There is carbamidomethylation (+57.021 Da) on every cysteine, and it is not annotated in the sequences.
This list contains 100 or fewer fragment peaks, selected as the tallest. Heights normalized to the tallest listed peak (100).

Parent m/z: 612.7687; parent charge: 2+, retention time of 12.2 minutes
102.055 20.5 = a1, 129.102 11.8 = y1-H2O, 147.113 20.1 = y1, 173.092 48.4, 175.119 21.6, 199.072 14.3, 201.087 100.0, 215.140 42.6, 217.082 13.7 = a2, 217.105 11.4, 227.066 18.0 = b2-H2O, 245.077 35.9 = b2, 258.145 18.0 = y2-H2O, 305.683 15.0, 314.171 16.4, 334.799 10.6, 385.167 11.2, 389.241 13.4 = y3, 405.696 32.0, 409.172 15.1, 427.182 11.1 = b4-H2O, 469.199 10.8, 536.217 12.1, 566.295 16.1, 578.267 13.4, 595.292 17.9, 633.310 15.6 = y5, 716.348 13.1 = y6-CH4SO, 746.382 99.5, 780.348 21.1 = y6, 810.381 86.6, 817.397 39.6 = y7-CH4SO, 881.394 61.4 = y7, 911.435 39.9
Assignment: EDVTM(+15.99)DEIEK
Assignment confidence: very strong
PTMs: oxidation on M5
Calculated mass: 1223.5227 Da
Bonds covered: 6 of 9
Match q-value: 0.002
Observed mass: 1223.523 Da
Stretches of unproven order: E1-D2, D6-E7, I8-E9

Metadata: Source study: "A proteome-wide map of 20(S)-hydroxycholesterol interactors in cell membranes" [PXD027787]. Taxon: Mus musculus. The digesting enzyme was trypsin. Fragmentation technique: HCD.